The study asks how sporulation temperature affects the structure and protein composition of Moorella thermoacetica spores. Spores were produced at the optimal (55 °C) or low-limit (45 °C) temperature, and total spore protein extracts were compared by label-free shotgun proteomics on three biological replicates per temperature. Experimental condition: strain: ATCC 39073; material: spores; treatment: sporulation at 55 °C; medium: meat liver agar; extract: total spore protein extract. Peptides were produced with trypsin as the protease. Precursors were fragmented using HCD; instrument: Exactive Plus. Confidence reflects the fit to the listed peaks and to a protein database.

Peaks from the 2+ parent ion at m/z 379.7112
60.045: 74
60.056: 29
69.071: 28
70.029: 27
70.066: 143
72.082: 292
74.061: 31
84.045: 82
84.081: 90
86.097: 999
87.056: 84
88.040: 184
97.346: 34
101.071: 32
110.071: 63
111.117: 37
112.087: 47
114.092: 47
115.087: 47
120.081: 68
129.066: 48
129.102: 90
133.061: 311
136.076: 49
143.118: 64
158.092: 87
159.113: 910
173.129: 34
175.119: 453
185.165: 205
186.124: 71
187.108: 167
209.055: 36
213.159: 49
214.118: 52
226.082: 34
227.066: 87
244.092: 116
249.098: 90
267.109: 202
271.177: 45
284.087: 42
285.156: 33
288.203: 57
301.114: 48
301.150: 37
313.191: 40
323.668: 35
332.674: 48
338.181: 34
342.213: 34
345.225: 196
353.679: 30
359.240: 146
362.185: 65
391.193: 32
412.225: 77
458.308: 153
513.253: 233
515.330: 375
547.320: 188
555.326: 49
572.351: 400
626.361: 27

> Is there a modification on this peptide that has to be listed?
The answer is no.

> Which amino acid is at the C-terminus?
Arginine (R).

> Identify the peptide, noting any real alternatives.
DQGLGLR
Assignment confidence: 99%
Other contenders: none in contention

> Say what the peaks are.
- imm. Q-NH3, 84.05
- imm. L/I, 86.10
- a1, 88.04
- imm. Q, 101.07
- imm. R-NH3, 112.09
- y1-NH3, 158.09
- y1, 175.12
- b2-H2O, 226.08
- b2-NH3, 227.07
- b2, 244.09
- y2-NH3, 271.18
- b3-NH3, 284.09
- y2, 288.20
- b3, 301.11
- y3, 345.23
- y4, 458.31
- y5, 515.33
- y6-NH3, 626.36

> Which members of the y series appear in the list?
y1, y2, y3, y4 and y5.

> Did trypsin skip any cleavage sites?
No, none.

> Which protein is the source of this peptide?
Peptidase U62, modulator of DNA gyrase (Moth_1541, Q2RI89), residues 55 to 61 (shared; other genes: 1).

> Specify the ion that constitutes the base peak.
The ion imm. L/I gives the peak at m/z 86.097; it corresponds to the immonium ion of leucine or isoleucine.